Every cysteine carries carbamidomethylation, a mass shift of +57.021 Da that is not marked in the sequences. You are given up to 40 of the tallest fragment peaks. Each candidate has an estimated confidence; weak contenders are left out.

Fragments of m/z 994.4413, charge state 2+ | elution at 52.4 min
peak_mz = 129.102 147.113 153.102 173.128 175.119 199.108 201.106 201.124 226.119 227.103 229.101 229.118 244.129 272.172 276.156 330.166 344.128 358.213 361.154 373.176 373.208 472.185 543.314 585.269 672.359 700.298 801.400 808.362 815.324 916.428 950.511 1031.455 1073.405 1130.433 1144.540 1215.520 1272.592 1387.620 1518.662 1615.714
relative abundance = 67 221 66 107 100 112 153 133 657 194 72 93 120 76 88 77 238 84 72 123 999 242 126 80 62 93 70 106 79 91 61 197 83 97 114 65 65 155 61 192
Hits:
1. [Carbamyl]-TVEPMDQLDDEEGLPEK | confident, 99%
Modified residues: carbamylation on the N-terminus | Bond coverage: 14 of 16 | Source protein: Non-POU domain-containing octamer-binding protein (NONO, Q15233) | Position in protein: 223-239 | Organism: Homo sapiens | Neutral mass: 1986.868 Da | Order not shown by the fragments: T1-V2, G13-L14
Ions assigned: 147.113 [y1] | 276.156 [y2] | 373.208 [y3] | 543.314 [y5] | 672.359 [y6] | 801.400 [y7] | 916.428 [y8] | 1031.455 [y9] | 1144.540 [y10] | 1272.592 [y11] | 1387.620 [y12] | 1518.662 [y13] | 1615.714 [y14] | 808.362 [y14^2+] | 244.129 [b2] | 373.176 [b3] | 129.102 [y1-18] | 226.119 [b2-18] | 199.108 [internal EP-28] | 201.106 [internal PM-28] | 201.124 [internal VE-28] | 227.103 [internal EP] | 229.101 [internal PM] | 229.118 [internal VE] | 344.128 [internal PMD] | 472.185 [internal PMDQ] | 585.269 [internal PMDQL] | 700.298 [internal PMDQLD]

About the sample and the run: Organism(s): Homo sapiens. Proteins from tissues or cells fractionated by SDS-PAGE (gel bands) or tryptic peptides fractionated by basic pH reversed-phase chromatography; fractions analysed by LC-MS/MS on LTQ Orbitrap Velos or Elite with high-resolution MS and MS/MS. Conditions of this sample: clinical group: histologically normal; time: adult; material: monocytes; extract: basic reversed-phase peptide fractionation; method: basic reversed-phase fractionation, LTQ Orbitrap Elite; fraction: 07. Fragment ions were generated by HCD.